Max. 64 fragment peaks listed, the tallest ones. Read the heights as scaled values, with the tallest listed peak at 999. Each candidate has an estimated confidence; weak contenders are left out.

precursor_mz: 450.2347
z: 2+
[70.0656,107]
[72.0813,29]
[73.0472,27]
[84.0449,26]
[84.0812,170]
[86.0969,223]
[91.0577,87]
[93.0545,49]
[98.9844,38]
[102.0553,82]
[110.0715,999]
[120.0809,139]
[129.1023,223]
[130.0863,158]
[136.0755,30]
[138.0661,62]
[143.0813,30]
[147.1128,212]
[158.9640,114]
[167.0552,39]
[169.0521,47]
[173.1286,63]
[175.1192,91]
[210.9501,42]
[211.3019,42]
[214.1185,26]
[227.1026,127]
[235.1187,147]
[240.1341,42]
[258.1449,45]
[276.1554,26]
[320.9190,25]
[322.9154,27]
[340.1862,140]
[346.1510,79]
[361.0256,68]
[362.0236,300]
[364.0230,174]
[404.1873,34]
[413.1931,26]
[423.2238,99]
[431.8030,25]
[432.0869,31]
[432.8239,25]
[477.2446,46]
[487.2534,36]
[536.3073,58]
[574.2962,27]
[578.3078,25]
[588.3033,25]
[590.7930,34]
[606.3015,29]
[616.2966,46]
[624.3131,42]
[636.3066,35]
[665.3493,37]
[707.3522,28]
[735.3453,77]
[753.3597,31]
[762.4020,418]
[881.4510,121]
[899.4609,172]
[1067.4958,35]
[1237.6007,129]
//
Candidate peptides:
1) HPEIFEK (high)
Mods: none
Theoretical neutral mass: 898.4549 Da
Precursor error: -0.0 ppm
Share of listed intensity explained: 66%
Backbone bonds with an ion: 6 of 6
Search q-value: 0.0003
Neutral mass: 898.455 Da
Assigned peaks:
- H immonium, 110.07
- y6, 762.40
- y1-18, 129.10
- L/I immonium, 86.10
- y1, 147.11
- precursor, 899.46
- K-17 immonium, 84.08
- y1-17, 130.09
- b2, 235.12
- int(PEI), 340.19
- F immonium, 120.08
- int(PE), 227.10
- P immonium, 70.07
- y3, 423.22
- E immonium, 102.06
- b3-18, 346.15
- b6-18, 735.35
- y4, 536.31
- int(PEIFE), 616.30
- b4, 477.24
- y2-18, 258.14
- b5, 624.31
- y5, 665.35
- int(PEIF), 487.25
- b6, 753.36
- b5-18, 606.30
- y2, 276.16
- E-18 immonium, 84.04

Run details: Sample from Nitrososphaera viennensis EN76. Recorded for this sample: strain: EN76; material: membrane fraction; medium: freshwater medium with ammonium chloride and pyruvate; setting: continuous bioreactor culture; extract: n-dodecyl-beta-D-maltoside solubilised membrane proteins, gel bands. Cleavage enzyme: trypsin. MS instrument: Q Exactive HF. Note that fragments of known charge are reported as if singly charged.